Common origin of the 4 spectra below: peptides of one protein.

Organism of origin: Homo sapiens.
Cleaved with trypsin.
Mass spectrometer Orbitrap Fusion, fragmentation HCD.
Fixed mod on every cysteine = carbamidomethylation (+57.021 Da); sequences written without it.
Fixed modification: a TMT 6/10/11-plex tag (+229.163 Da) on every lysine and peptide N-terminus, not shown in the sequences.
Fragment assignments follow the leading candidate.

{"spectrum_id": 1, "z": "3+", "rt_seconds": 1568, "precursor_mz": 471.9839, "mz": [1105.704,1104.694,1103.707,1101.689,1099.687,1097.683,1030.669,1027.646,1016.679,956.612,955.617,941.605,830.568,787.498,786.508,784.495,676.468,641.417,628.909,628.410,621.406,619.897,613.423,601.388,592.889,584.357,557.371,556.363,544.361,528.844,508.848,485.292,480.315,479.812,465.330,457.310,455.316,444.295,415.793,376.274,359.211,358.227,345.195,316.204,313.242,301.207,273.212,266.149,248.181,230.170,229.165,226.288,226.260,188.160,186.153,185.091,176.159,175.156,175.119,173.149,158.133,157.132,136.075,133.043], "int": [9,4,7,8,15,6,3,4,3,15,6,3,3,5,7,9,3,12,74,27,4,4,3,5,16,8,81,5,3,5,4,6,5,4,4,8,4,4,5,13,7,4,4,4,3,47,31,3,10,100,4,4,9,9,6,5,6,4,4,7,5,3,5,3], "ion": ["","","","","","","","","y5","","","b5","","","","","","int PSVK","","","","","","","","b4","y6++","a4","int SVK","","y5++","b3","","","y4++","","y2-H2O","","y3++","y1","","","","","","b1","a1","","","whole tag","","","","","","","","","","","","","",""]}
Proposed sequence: APSVKPK (near certain, 99%)

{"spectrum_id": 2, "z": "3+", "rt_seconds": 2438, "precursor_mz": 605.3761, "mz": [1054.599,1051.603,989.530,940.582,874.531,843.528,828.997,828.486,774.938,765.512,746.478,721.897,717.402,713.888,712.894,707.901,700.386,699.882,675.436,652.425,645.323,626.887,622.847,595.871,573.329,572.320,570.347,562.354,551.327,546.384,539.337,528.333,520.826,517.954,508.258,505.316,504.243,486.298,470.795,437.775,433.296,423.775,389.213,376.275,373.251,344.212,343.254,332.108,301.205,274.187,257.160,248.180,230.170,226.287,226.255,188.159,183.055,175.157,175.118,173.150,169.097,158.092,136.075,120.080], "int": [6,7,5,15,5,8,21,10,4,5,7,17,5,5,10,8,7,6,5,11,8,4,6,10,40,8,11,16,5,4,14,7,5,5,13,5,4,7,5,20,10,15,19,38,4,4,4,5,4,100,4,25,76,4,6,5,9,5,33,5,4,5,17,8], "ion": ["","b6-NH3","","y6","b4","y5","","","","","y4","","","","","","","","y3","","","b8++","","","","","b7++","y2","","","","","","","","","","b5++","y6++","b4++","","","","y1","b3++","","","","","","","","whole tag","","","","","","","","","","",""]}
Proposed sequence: TGKEPPAIWK (near certain, 99%)

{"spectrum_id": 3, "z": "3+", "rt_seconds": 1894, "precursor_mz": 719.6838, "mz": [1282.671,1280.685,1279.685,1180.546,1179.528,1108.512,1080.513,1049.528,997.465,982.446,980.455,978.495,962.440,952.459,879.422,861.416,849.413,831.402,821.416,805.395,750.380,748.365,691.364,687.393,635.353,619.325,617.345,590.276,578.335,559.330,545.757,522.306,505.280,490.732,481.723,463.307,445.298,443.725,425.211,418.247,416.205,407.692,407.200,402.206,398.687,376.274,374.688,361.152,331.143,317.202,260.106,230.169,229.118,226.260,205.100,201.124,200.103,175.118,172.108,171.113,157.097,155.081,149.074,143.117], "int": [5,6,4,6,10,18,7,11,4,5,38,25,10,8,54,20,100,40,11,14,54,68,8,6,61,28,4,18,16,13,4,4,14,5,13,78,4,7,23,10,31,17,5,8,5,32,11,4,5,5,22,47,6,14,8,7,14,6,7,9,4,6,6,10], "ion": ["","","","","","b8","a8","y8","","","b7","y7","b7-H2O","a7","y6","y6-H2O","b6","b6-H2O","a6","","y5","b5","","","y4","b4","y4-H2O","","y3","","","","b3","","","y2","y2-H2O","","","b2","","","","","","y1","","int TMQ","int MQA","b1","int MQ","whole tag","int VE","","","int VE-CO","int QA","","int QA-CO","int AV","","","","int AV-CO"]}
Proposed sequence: STSNETMQAVEDGDSK (near certain, 99%)

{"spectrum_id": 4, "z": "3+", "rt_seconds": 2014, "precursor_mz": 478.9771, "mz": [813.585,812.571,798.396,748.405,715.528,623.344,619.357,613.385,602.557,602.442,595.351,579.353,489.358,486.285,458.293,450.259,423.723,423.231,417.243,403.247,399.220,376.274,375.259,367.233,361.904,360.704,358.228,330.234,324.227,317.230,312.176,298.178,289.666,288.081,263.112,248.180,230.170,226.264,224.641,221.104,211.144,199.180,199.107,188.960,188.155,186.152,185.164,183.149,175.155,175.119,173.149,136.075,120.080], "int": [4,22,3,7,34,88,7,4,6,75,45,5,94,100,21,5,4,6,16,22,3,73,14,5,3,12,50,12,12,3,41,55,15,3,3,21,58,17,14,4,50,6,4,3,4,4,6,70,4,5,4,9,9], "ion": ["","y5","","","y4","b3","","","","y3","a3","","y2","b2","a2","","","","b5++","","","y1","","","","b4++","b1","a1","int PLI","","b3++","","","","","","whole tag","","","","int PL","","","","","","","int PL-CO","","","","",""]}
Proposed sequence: QQHPLILK (near certain, 99%)

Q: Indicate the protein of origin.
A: Glutamine and serine-rich protein 1 (QSER1, Q2KHR3).